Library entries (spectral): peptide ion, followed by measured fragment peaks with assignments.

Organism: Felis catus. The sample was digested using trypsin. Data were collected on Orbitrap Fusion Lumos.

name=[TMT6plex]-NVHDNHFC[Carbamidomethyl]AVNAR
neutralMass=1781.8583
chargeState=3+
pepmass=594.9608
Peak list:
110.07		0.788 = Imm-H
175.12		0.329 = y_1
178.24		0.369
230.17		0.317 = cleaved tag
235.08		0.144
248.18		0.211
252.11		0.186 = internal NH
344.21		0.179 = b_1
348.19		0.157 = b_4(2+)
357.07		0.113
405.21		0.214 = b_5(2+)
436.76		0.733
443.28		0.277 = b_2
451.23		0.317
459.27		0.117 = y_4
459.74		0.404
465.22		0.147 = b_6-17(2+)
473.74		0.285 = b_6(2+)
488.23		0.124
530.30		0.260 = y_5
531.29		0.104
531.35		0.156
533.27		0.106
545.26		0.129
563.34		0.213
589.28		0.164 = p-17(3+)
589.62		0.271 = p-17(3+) iso1
678.40		0.184
690.33		1.000 = y_6
695.37		0.542 = b_4
704.36		0.166
775.39		0.305
775.46		0.148
809.41		0.357 = b_5
813.98		0.143
818.48		0.108
837.40		0.919 = y_7
872.50		0.272
884.46		0.131
912.45		0.268
//
Reliability: confident, 99%

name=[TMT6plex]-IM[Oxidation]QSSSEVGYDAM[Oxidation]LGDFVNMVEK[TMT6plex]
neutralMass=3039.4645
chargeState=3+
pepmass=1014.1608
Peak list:
120.08		0.126 = Imm-F
136.08		0.197 = Imm-Y
138.05		0.126
193.10		0.139 = internal GY-28
221.09		0.104 = internal GY
230.17		0.491 = cleaved tag
279.10		0.119 = internal YD
334.11		0.191 = internal DAM[Oxidation]
336.12		0.170 = internal GYD
376.28		0.613 = y_1
433.18		0.101 = internal M[Oxidation]LGD
495.74		0.146
501.32		0.131
505.32		0.775 = y_2
554.28		0.122
604.39		0.797 = y_3
618.35		0.128 = b_3
705.38		0.162 = b_4
735.43		0.257 = y_4
792.41		0.278 = b_5
832.44		0.100 = y_5-17
841.41		0.123
849.47		1.000 = y_5
861.43		0.101 = b_6-18
879.44		0.226 = b_6
944.49		0.236 = b_7-64
948.54		0.352 = y_6
1008.48		0.896 = b_7
1043.56		0.261 = b_8-64
1095.60		0.212 = y_7
1100.58		0.121 = b_9-64
1107.55		0.561 = b_8
1164.57		0.397 = b_9
1210.63		0.157 = y_8
1267.65		0.414 = y_9
1327.64		0.148 = b_10
1378.66		0.220 = b_11-64
1380.73		0.188 = y_10
1442.67		0.147 = b_11
1500.74		0.128
//
Reliability: confident, 99%

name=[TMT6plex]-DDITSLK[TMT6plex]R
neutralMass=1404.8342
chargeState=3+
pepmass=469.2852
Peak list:
110.07		0.113
175.12		0.394 = y_1
230.17		0.868 = cleaved tag
248.18		0.128
345.20		0.167 = b_1
376.27		0.144
377.21		0.082
378.24		0.106
379.24		0.115
380.25		0.266
388.24		0.083
398.26		0.222
454.61		0.099
460.22		1.000 = b_2
463.28		0.170 = p-18(3+)
473.81		0.979 = y_6(2+)
515.35		0.256 = y_2-17
531.33		0.347 = y_7(2+)
548.28		0.085
573.31		0.292 = b_3
588.84		0.196
602.37		0.166
615.85		0.123
616.36		0.329 = b_7(2+)
617.35		0.116
624.36		0.408
624.86		1.000
628.43		0.132 = y_3-17
656.34		0.114 = b_4-18
674.35		0.133 = b_4
715.46		0.126 = y_4-17
743.37		0.091 = b_5-18
761.38		0.161 = b_5
779.47		0.098
780.47		0.231
783.48		0.136
789.50		0.089
816.51		0.100 = y_5-17
1091.59		0.115
1095.60		0.102
//
Reliability: confident, 99%